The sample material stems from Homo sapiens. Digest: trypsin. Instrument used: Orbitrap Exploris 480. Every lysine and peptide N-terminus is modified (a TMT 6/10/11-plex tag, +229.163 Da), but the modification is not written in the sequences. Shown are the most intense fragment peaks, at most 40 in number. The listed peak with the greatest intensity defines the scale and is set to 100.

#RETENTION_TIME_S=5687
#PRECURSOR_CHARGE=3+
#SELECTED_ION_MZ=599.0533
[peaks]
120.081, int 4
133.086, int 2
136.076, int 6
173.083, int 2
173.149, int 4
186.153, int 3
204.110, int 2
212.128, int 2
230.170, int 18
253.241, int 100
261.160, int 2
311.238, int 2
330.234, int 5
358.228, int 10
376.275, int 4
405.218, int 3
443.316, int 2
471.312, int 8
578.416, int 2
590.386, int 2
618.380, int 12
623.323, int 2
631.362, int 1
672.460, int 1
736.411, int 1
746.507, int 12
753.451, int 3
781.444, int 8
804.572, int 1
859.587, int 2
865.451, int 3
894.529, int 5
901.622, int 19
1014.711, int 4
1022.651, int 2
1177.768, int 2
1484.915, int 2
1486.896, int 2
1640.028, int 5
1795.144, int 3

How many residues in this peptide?
9 amino acid residues.

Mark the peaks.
[(376.275, "y1 +K"), (804.572, "y3 +AK"), (901.622, "y4 +P"), (1014.711, "y5 +L"), (1177.768, "y6 +Y"), (358.228, "b1 +Q"), (471.312, "b2 +L"), (618.380, "b3 +F"), (781.444, "b4 +Y"), (894.529, "b5 +L"), (330.234, "a1"), (443.316, "a2"), (590.386, "a3"), (753.451, "a4"), (1795.144, "parent"), (120.081, "immonium F"), (136.076, "immonium Y"), (230.170, "whole tag")]

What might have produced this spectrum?
QLFYLPAKK (0.99)

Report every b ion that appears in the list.
b1, b2, b3, b4 and b5.